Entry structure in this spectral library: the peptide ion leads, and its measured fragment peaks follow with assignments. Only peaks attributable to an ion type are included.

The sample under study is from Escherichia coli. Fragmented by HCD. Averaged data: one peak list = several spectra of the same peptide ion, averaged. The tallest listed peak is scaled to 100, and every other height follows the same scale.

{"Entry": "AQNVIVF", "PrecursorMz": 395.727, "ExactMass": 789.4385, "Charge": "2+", "peaks": {"72.081": [100, "imm(V)"], "86.097": [55, "imm(L/I)"], "101.071": [3, "imm(Q)"], "120.081": [95, "imm(F)"], "166.086": [94, "y1"], "183.076": [4, "b2-NH3"], "186.124": [11, "int NV-CO"], "200.103": [23, "b2"], "214.118": [13, "int NV"], "243.109": [5, "int QN"], "265.155": [12, "y2"], "297.120": [4, "b3-NH3"], "314.146": [30, "b3"], "327.202": [7, "int NVI"], "342.177": [5, "int QNV"], "385.219": [15, "a4"], "413.214": [25, "b4"]}}
Est. probability: 0.98

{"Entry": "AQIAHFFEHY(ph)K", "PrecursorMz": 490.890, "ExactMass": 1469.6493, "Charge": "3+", "peaks": {"102.055": [4, "imm(E)"], "110.072": [100, "imm(H)"], "120.081": [45, "imm(F)"], "129.103": [21, "y1-H2O"], "130.087": [9, "y1-NH3"], "136.076": [8, "imm(Y)"], "147.113": [15, "y1"], "172.108": [6, "a2"], "181.109": [13, "int AH-CO"], "183.077": [50, "b2-NH3"], "200.103": [69, "b2"], "209.104": [44, "int AH"], "216.042": [8, "imm(Y(ph))"], "257.140": [12, "int HF-CO"], "264.104": [6, "y3^2+"], "285.135": [16, "int HF"], "313.187": [4, "b3"], "322.188": [29, "int IAH"], "356.172": [11, "int AHF"], "381.096": [8, "int HY(ph)"], "390.143": [55, "y2"], "469.256": [4, "int IAHF"], "475.694": [8, "y6^2+"], "510.139": [4, "int EHY(ph)"], "527.202": [40, "y3"], "535.219": [8, "y7-H2O^2+"], "544.224": [64, "y7^2+"], "579.743": [33, "y8^2+"], "636.285": [24, "y9^2+"], "638.234": [19, "y4-H2O"], "656.245": [12, "y4"], "657.204": [4, "int FEHY(ph)"], "691.802": [27, "y10-NH3^2+"], "803.313": [46, "y5"], "932.371": [6, "y6-H2O"], "950.382": [65, "y6"], "1087.441": [8, "y7"], "1158.478": [5, "y8"]}}
Est. probability: 0.99